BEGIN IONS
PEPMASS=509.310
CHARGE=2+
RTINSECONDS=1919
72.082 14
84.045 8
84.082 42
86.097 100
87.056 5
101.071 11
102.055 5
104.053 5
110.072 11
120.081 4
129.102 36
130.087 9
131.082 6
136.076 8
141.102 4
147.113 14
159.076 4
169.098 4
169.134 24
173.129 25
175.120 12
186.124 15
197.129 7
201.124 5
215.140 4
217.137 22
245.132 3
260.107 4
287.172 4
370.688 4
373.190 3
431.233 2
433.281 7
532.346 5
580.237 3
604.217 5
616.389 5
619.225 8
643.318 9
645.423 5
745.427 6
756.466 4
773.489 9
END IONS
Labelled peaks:
72.08,Imm-V
84.05,Imm-Q-NH3
84.08,Imm-K-NH3
86.10,Imm-L/I
101.07,Imm-Q
104.05,Imm-M
129.10,y1-H2O
130.09,y1-NH3
131.08,int TG-CO
147.11,y1
159.08,int TG
173.13,int VT-CO
186.12,int GK
201.12,int VT
217.14,a2
245.13,b2
260.11,int MQ
287.17,int TGK
373.19,b3
433.28,y4
532.35,y5
756.47,y7-NH3
773.49,y7
Suggested sequence: IMQIVTGKK
Reliability: very high, 99%
Chemical formula: C45H84N12O12S
Backbone bonds with an ion: 5 of 8
Measured neutral mass: 1016.605 Da
Order not shown by the fragments: I1-M2, T6-K8

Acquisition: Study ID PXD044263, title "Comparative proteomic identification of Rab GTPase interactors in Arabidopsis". The material is from Arabidopsis thaliana. Recorded for this sample: strain: Col-0; material: roots; treatment: naphthyl acetic acid; dose: 5 µM; time: 3 days after treatment (17 days growth); medium: 0.3x Murashige and Skoog, 1% sucrose, liquid; extract: anti-GFP co-immunoprecipitation of crosslinked microsomes. The proteins had been digested by trypsin. Acquisition instrument: Q Exactive.